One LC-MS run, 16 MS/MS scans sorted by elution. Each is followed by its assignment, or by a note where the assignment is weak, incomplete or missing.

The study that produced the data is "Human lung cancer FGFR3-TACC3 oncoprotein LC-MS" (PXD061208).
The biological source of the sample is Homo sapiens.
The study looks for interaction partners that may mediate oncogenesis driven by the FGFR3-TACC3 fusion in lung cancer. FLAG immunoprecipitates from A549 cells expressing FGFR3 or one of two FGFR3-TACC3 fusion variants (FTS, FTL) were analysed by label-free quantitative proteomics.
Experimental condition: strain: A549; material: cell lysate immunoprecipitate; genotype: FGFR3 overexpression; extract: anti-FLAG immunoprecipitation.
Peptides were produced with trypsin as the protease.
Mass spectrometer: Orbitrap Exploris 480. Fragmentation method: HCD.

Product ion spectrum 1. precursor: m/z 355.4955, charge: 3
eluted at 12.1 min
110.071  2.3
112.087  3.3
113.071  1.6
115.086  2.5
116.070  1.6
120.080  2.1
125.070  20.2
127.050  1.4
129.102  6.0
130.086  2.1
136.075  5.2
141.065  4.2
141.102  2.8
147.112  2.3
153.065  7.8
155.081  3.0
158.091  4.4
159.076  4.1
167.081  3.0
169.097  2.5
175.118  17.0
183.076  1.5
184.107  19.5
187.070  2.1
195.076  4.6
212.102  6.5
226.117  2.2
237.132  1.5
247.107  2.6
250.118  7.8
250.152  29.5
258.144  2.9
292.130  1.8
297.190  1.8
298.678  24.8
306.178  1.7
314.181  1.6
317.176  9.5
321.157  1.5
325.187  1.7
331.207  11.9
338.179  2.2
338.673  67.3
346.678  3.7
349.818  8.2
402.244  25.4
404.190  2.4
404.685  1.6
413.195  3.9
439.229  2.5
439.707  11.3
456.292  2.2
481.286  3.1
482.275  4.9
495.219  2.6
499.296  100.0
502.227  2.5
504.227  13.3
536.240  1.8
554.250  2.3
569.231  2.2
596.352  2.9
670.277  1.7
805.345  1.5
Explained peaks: no assignments
Sequence: unassigned

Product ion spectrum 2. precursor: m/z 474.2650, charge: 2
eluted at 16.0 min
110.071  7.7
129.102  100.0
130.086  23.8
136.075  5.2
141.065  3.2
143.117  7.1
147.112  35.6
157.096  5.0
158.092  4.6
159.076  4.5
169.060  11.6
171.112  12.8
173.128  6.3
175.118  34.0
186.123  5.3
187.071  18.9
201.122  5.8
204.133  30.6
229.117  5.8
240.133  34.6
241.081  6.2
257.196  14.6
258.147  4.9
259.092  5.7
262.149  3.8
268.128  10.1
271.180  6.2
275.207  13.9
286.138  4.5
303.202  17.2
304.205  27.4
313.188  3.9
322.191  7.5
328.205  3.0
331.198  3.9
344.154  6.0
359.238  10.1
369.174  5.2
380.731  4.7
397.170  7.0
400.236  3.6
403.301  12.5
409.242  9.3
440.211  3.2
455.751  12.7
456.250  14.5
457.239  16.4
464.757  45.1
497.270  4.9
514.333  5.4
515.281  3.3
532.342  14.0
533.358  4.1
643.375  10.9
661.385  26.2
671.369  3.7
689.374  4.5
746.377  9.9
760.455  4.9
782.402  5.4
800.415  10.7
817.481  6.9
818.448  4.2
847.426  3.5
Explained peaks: y1 147.11; y2 275.21; y3 403.30; y4 532.34; y5 661.39; y5++ 331.20; y6 760.46; y6++ 380.73; y7 817.48; y7++ 409.24; b2 187.07; b3 286.14; b7 800.42; y1-H2O 129.10; y1-NH3 130.09; y2-H2O 257.20; y4-H2O 514.33; y5-H2O 643.38; y5-H2O++ 322.19; y7-H2O++ 400.24; b2-H2O 169.06; b3-H2O 268.13; b4-H2O 397.17; b7-H2O 782.40; a2 159.08; a3 258.15; prec-H2O++ 464.76; int(EEKK) 515.28
Sequence: EGVEEKKK as its M+1 isotope - 0.99
Monoisotopic mass: 945.5131 Da

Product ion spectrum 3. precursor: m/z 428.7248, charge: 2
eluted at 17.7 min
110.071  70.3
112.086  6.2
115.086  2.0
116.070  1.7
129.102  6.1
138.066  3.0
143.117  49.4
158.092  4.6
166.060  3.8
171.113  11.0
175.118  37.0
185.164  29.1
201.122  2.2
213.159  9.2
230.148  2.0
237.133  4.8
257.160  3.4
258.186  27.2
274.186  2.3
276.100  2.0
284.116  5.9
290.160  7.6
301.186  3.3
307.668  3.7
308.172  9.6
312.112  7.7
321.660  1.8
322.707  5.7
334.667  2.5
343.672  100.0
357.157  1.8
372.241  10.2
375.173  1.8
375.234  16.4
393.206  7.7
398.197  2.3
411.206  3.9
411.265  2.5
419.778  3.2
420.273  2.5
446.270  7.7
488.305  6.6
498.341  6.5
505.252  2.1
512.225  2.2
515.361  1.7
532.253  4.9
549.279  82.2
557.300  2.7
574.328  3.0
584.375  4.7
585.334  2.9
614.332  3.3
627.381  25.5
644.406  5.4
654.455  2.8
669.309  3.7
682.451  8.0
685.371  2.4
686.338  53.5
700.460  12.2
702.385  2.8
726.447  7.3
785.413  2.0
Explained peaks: y1 175.12; y2 274.19; y3 375.23; y4 549.28; y5 686.34; y5++ 343.67; y6++ 393.21; b2 171.11; b3 308.17; y1-NH3 158.09; y2-NH3 257.16; y4-NH3 532.25; y5-NH3 669.31; y5-H2O++ 334.67; b3-H2O 290.16; a2 143.12; int(TV) 201.12; int(VH) 237.13; int(C[+71.0371]T) 276.10; int(HC[+71.0371]-CO) 284.12; int(HC[+71.0371]) 312.11; int(VHC[+71.0371]T) 512.23; imm(H) 110.07; imm(R-NH3) 112.09
Sequence: AVHC[+71.0371]TVR - 0.90

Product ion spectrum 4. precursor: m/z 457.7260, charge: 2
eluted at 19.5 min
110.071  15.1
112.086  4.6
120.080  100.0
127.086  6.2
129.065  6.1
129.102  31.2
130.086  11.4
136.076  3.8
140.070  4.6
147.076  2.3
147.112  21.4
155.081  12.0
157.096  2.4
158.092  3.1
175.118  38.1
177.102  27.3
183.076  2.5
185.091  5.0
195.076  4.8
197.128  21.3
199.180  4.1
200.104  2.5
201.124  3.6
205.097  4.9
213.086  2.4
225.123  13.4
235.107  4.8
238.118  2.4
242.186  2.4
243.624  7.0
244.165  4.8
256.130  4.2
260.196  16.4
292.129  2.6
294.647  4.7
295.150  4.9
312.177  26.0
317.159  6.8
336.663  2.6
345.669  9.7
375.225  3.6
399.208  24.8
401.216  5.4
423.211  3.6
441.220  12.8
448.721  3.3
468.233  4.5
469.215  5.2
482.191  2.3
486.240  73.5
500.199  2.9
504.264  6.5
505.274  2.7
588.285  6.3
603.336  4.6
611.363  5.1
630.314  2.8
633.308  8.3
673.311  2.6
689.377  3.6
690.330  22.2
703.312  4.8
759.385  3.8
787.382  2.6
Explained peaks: y1 175.12; y2 312.18; y3 399.21; y4 486.24; y4++ 243.62; y5 633.31; y5++ 317.16; y6 690.33; y6++ 345.67; b2 225.12; y1-NH3 158.09; y2-NH3 295.15; y4-H2O 468.23; y4-NH3 469.22; y4-NH3++ 235.11; y6-H2O++ 336.66; a2 197.13; prec-H2O++ 448.72; int(GF-CO) 177.10; int(GF) 205.10; int(GFS) 292.13; imm(H) 110.07; imm(R-NH3) 112.09; imm(F) 120.08
Sequence: [-18.0106]-ELGFSSHR - 0.75

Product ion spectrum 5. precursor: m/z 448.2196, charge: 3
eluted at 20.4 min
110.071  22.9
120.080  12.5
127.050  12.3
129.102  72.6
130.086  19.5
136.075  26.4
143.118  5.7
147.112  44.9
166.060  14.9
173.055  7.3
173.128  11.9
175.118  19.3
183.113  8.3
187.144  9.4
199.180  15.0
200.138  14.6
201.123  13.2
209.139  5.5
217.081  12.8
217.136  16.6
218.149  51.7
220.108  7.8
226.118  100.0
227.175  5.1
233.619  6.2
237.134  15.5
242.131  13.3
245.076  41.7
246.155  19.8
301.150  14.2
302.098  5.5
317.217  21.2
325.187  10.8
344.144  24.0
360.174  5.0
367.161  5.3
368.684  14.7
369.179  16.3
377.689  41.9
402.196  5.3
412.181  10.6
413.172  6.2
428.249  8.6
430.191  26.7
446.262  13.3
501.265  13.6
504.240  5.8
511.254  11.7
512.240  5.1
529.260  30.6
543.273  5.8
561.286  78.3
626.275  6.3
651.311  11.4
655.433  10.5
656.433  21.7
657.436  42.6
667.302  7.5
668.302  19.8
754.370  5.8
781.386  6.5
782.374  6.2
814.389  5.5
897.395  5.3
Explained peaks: y1 147.11; y2 218.15; y3 317.22; y4 446.26; y5 561.29; y8 814.39; b3 301.15; b4 430.19; b5 529.26; b6 626.28; b9 897.40; y1-H2O 129.10; y1-NH3 130.09; y2-H2O 200.14; y2-NH3 201.12; y4-H2O 428.25; y5-H2O 543.27; b4-H2O 412.18; b5-H2O 511.25; a4 402.20; a5 501.27; int(GDE) 302.10; int(DEV) 344.14
Sequence: KGDEVD[-18.0106]GVDEVAK - 0.90
Monoisotopic mass: 1341.6412 Da

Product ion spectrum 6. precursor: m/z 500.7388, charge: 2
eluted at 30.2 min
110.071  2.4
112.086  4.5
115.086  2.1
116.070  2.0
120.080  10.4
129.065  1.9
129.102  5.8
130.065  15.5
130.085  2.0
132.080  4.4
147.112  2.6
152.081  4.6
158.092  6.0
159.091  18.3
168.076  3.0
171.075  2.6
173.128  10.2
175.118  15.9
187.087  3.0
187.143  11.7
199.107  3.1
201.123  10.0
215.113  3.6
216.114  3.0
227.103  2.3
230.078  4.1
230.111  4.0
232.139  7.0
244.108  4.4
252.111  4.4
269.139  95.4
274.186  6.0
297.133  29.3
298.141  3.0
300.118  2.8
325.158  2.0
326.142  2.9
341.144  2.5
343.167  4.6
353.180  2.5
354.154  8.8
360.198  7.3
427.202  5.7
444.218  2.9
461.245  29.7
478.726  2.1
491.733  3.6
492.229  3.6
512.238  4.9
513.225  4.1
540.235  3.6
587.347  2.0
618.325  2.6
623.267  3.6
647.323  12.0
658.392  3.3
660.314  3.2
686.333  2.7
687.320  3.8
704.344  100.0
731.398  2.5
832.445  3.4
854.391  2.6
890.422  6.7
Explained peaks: no assignments
Sequence: unidentified

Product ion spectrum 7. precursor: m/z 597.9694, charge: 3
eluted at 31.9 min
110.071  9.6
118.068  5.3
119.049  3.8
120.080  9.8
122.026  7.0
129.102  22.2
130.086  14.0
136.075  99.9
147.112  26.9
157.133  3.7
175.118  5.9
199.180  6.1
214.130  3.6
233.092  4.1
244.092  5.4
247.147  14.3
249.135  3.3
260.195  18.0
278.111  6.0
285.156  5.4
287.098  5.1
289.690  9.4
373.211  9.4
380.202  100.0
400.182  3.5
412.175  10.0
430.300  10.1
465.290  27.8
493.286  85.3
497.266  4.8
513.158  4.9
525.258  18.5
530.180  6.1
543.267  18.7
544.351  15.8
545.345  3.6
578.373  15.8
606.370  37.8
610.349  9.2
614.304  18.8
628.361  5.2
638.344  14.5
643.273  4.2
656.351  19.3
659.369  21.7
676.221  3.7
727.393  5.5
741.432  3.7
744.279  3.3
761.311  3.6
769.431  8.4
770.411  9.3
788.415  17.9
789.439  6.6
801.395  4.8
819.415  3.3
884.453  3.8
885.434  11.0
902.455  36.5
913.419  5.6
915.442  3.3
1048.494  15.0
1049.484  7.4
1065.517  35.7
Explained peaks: y1 147.11; y2 260.20; y4 430.30; y5 544.35; y6 659.37; y7 788.42; y8 902.46; y9 1065.52; b2 214.13; b5 614.30; b6 727.39; y1-H2O 129.10; y1-NH3 130.09; y7-H2O 770.41; y8-H2O 884.45; y8-NH3 885.43; y9-NH3 1048.49; int(NGI) 285.16; int(DNG) 287.10; int(DNGI) 400.18; imm(Y) 136.08
Sequence: RGP[+15.9949]C[+71.0371]IIYNEDNGIIK - 0.40

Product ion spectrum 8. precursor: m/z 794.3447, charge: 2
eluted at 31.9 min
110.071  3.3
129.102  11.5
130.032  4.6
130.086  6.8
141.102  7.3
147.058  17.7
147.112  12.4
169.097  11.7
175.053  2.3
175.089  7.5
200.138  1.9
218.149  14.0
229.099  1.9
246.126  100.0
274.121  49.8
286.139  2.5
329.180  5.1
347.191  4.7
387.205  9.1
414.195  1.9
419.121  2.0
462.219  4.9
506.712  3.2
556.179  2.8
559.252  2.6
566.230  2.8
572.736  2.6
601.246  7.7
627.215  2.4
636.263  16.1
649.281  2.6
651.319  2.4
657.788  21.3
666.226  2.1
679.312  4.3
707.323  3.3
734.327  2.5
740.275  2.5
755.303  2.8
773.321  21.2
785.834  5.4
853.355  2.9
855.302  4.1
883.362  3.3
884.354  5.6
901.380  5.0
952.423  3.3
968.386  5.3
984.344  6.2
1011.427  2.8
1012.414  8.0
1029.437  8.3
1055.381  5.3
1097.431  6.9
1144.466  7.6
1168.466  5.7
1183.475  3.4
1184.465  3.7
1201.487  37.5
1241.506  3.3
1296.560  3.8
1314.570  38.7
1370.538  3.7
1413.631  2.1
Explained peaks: y1 147.11; y2 218.15; y3 347.19; y4 462.22; y5 636.26; y6 773.32; y7 901.38; y8 1029.44; y9 1144.47; y9++ 572.74; y10 1201.49; y10++ 601.25; y11 1314.57; y11++ 657.79; y12 1413.63; y12++ 707.32; b2 274.12; b3 387.21; b5 559.25; b8 952.42; b10 1241.51; b11 1370.54; y1-H2O 129.10; y1-NH3 130.09; y2-H2O 200.14; y3-H2O 329.18; y7-H2O 883.36; y7-NH3 884.35; y8-H2O 1011.43; y8-NH3 1012.41; y8-NH3++ 506.71; y10-H2O 1183.48; y10-NH3 1184.47; y11-H2O 1296.56; y11-NH3++ 649.28; a1 147.06; a2 246.13; prec-NH3++ 785.83; int(LGD) 286.14; int(LGDQ) 414.20; int(C[+71.0371]DE) 419.12; int(HC[+71.0371]DE) 556.18; imm(H) 110.07
Sequence: C[+71.0371]VLGDQQHC[+71.0371]DEAK - 0.90

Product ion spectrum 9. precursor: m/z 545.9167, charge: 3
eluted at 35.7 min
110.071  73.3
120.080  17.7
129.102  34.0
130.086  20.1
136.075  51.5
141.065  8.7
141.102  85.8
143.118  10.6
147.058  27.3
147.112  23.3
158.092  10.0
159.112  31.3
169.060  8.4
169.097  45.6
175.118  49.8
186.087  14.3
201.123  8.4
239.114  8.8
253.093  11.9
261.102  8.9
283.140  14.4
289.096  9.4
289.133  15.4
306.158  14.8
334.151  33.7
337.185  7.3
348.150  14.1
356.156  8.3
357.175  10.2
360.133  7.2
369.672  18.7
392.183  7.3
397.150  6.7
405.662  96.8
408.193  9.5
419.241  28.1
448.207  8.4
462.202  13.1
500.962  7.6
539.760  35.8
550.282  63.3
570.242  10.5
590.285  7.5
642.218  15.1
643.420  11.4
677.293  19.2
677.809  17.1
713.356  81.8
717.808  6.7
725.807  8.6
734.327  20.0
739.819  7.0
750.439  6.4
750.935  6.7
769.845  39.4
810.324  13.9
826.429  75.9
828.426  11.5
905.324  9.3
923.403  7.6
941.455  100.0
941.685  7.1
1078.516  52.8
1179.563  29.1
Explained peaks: y1 175.12; y2 306.16; y3 419.24; y4 550.28; y5++ 357.18; y6 826.43; y7 941.46; y8 1078.52; y8++ 539.76; y9 1179.56; y9++ 590.29; y11++ 734.33; y12++ 769.85; b2 169.10; b3 283.14; b6++ 348.15; b7 810.32; b7++ 405.66; b8 923.40; b8++ 462.20; y1-NH3 158.09; y2-NH3 289.13; y11-NH3++ 725.81; b7-NH3++ 397.15; a2 141.10; int(AN) 186.09; int(TH) 239.11; int(HD) 253.09; int(NC[+71.0371]-CO) 261.10; int(NC[+71.0371]) 289.10; int(ANC[+71.0371]) 360.13; int(DLY) 392.18; int(LYM) 408.19; imm(H) 110.07; imm(Y) 136.08
Sequence: PANC[+71.0371]THDLYMIMR - 0.90

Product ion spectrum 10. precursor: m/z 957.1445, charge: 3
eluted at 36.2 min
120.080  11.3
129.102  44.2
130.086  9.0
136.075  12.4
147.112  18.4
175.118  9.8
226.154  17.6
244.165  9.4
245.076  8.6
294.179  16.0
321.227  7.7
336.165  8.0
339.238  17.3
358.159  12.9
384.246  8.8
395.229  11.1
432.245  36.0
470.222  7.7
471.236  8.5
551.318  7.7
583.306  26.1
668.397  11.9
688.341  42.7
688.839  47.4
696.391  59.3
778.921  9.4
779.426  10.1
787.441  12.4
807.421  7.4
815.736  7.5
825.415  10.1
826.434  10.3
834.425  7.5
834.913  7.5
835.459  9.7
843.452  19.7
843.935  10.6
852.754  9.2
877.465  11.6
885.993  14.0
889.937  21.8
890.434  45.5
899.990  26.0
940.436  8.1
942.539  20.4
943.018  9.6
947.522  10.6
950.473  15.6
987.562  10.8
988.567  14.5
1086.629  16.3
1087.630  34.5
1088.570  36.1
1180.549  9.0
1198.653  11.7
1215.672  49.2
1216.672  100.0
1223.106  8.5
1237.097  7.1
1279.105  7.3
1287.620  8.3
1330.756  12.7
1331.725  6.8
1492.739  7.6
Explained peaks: y1 147.11; y2 294.18; y3 395.23; y9 1088.57; b3 384.25; b8++ 432.25; b12++ 688.34; b15++ 889.94; y1-H2O 129.10; y1-NH3 130.09; y10-H2O 1198.65; prec-NH3+++ 950.47; imm(F) 120.08; imm(Y) 136.08; b12++ 13C 688.84; b15++ 13C 890.43
Sequence: ARRPPGLDYSFDTC[+71.0371]KPPEEQLTFK as its M+3 isotope - 0.90

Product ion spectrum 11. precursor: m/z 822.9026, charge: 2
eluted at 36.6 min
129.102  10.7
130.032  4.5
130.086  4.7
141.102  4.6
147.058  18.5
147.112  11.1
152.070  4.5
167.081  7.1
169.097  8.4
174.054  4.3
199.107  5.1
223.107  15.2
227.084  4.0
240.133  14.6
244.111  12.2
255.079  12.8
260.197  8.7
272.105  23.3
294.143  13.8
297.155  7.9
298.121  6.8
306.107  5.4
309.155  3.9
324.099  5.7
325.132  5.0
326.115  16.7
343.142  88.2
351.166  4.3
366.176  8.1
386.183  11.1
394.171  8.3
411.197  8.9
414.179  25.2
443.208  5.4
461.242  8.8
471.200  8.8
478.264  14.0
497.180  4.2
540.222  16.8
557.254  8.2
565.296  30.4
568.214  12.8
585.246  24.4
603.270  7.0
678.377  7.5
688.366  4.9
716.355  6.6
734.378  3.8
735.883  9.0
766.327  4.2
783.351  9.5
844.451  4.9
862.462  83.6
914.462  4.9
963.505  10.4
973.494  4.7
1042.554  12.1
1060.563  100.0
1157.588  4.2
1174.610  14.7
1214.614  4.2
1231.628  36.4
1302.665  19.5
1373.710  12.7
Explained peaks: y1 147.11; y2 260.20; y3 478.26; y4 565.30; y5 678.38; y7 862.46; y8 963.51; y9 1060.56; y10 1174.61; y11 1231.63; y12 1302.67; y13 1373.71; y14++ 735.88; b2 272.11; b3 343.14; b4 414.18; b5 471.20; b6 585.25; b8 783.35; y1-H2O 129.10; y1-NH3 130.09; y3-NH3 461.24; y7-H2O 844.45; y9-H2O 1042.55; y10-NH3 1157.59; b3-H2O 325.13; b6-NH3 568.21; a1 147.06; a2 244.11; a4 386.18; a5 443.21; int(PA-CO) 141.10; int(PA) 169.10; int(PT) 199.11; int(PAA) 240.13; int(PAAG) 297.16; int(SW[+31.9898]) 306.11; int(PAAGN) 411.20; int(PSISW[+31.9898]) 603.27; int(PSISW[+31.9898]L) 716.36
Sequence: C[+71.0371]PAAGNPTPSISW[+31.9898]LK - 0.40

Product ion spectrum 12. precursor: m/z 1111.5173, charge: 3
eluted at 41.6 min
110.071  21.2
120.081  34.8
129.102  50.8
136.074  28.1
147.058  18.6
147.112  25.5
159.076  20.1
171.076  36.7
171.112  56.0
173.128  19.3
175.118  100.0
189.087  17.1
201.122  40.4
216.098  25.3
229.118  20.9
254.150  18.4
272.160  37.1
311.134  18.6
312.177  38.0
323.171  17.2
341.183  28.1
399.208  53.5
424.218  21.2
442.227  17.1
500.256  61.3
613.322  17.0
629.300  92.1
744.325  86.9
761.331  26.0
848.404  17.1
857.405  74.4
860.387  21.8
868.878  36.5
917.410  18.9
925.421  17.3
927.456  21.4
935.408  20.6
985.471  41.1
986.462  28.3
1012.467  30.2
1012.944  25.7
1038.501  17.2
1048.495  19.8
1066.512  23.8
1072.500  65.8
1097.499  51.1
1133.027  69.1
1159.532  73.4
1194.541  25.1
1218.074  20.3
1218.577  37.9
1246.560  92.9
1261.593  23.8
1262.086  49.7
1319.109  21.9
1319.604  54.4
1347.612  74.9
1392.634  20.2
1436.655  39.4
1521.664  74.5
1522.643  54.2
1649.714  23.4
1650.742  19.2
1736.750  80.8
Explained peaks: y1 175.12; y2 312.18; y3 399.21; y4 500.26; y5 629.30; y6 744.33; y7 857.41; y8 985.47; y9 1072.50; y10 1159.53; y11 1246.56; y12 1347.61; y13 1521.66; y13++ 761.33; y14 1649.71; y15 1736.75; y15++ 868.88; y16++ 925.42; y20++ 1097.50; y21++ 1133.03; y23++ 1218.07; y24++ 1261.59; y25++ 1319.11; y26++ 1392.63; b2 171.11; b3 272.16; b11 1066.51; b3-H2O 254.15; b4-H2O 341.18; b5-H2O 442.23; b10-H2O 935.41; b11-H2O 1048.50; int(GT) 159.08; int(TS-H2O) 171.08; int(LS-CO) 173.13; int(TS) 189.09; int(LS) 201.12; int(SQ) 216.10; int(LD) 229.12; imm(H) 110.07; imm(F) 120.08; y23++ 13C 1218.58; y24++ 13C 1262.09; y25++ 13C 1319.60
Sequence: IGTSTSFDSGIAGLSSISQC[+71.0371]TSSSQLDETSHR as its M+2 isotope - 0.90

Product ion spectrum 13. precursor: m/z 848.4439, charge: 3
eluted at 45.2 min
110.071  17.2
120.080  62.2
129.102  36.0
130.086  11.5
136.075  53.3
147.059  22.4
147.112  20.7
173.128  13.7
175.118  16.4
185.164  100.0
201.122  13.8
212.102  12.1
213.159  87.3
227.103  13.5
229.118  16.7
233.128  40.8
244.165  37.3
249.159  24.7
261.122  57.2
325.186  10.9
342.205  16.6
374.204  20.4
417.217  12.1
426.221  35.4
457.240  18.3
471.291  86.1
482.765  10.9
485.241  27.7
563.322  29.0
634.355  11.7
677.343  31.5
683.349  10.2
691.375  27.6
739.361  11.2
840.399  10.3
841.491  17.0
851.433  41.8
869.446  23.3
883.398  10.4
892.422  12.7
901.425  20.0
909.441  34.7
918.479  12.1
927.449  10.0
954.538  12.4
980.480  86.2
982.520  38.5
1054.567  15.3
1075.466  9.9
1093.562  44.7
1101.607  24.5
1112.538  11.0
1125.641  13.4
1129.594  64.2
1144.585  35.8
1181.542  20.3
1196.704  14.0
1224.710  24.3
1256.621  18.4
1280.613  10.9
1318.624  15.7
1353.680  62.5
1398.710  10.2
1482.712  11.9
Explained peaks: y1 147.11; y2 244.17; y8 918.48; y10 1144.59; y11 1318.62; y15++ 851.43; b8 841.49; b11 1125.64; b11++ 563.32; b12 1224.71; y1-H2O 129.10; y1-NH3 130.09; b13-NH3++ 691.38; a12 1196.70; imm(F) 120.08
Sequence: LRGQLTTAVNAVC[+71.0371]PEAELFVDPK as its M+1 isotope - 0.75

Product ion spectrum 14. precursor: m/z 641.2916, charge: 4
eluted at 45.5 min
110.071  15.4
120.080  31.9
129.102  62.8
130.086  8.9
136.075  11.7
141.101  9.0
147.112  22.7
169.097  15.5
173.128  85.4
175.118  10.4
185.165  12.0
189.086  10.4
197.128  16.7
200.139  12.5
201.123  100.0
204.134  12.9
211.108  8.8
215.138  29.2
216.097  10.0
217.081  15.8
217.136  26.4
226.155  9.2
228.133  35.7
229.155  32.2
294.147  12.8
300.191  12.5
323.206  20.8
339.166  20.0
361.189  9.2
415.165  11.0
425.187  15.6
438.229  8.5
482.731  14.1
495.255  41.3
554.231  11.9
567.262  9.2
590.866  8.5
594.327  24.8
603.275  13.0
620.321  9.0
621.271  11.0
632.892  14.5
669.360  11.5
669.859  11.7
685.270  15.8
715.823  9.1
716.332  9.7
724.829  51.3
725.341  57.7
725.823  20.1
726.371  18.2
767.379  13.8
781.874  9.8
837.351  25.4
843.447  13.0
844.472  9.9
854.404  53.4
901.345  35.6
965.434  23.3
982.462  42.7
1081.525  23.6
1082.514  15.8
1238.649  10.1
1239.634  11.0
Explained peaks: y1 147.11; y2 294.15; y3 425.19; y4 554.23; y5 685.27; y7 901.35; b5 603.28; b10++ 567.26; b13++ 724.83; y1-H2O 129.10; y1-NH3 130.09; y3-CH4SO 361.19; y5-CH4SO 621.27; y7-CH4SO 837.35; b13-H2O++ 715.82; a2 217.14
Sequence: MLKDDATDKDLSDLVSEMEMM[+15.9949]K as its M+1 isotope - 0.85 / MLKDDATDKDLSDLVSEMEM[+15.9949]MK as its M+1 isotope - 0.05
Monoisotopic mass: 2560.1417 Da

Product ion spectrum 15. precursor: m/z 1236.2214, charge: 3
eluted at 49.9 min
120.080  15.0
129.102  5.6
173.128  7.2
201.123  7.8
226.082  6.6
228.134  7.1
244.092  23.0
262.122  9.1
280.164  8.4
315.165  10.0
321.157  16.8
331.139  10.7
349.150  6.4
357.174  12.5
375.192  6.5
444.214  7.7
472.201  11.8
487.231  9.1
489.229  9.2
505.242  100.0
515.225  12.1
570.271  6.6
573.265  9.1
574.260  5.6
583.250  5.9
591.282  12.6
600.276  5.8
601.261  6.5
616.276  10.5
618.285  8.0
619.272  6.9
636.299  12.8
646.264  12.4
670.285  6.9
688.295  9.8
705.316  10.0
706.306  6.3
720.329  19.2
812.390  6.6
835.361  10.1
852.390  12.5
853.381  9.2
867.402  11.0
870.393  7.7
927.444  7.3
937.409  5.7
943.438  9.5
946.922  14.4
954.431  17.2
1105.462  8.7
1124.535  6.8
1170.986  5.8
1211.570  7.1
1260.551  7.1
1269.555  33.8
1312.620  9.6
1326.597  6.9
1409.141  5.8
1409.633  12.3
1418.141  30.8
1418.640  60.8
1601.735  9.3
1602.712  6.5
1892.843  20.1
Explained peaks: y2 321.16; y4 505.24; y6 720.33; y7 867.40; y8 954.43; y10 1124.54; y11 1211.57; y12 1312.62; y18 1892.84; y18++ 946.92; y24++ 1269.56; y27++ 1418.14; b4 375.19; b5 489.23; b6 636.30; b8 870.39; y1-H2O 129.10; y4-H2O 487.23; y5-NH3 616.28; y8-NH3 937.41; y13-H2O 1409.63; y24-H2O++ 1260.55; y27-H2O++ 1409.14; b3-H2O 244.09; b4-H2O 357.17; b5-NH3 472.20; b6-H2O 618.29; b6-NH3 619.27; b7-H2O 705.32; b7-NH3 706.31; b8-H2O 852.39; b8-NH3 853.38; int(SL-CO) 173.13; int(SL) 201.12; int(LN) 228.13; int(SLN) 315.17; int(NFS-H2O) 331.14; int(NFS) 349.15; int(PTMGQ) 515.23; int(PTMGQM) 646.26; imm(F) 120.08; y27++ 13C 1418.64
Sequence: SSSLNFSFPSLPTMGQMPGHSSDTSGLSFSQPSC[+71.0371]K as its M+2 isotope - 0.85 / SSSLNFSFPSLPTMGQ[+0.9840]MPGHSSDTSGLSFSQPSC[+71.0371]K as its M+1 isotope - 0.05

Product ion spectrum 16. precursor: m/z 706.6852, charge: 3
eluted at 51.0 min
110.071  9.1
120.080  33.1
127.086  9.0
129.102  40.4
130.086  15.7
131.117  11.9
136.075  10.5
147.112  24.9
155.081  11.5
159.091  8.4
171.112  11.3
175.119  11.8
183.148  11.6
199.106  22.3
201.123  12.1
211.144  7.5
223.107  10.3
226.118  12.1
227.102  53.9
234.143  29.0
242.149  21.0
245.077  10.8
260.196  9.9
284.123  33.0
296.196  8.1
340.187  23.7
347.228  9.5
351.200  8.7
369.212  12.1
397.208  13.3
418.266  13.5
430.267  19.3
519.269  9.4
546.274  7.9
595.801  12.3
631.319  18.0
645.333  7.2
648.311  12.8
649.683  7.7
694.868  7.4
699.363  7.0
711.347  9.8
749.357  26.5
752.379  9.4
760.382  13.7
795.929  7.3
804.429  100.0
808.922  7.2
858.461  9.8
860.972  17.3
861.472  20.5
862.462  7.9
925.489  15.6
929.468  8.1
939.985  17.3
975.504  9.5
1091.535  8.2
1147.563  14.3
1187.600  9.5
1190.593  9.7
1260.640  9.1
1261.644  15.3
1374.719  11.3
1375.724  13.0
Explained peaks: y1 175.12; y4 519.27; y5 648.31; y6 749.36; y10 1187.60; b2 245.08; imm(F) 120.08; imm(W) 159.09
Sequence: EDFPQKWPDLLTEMVNR - 0.80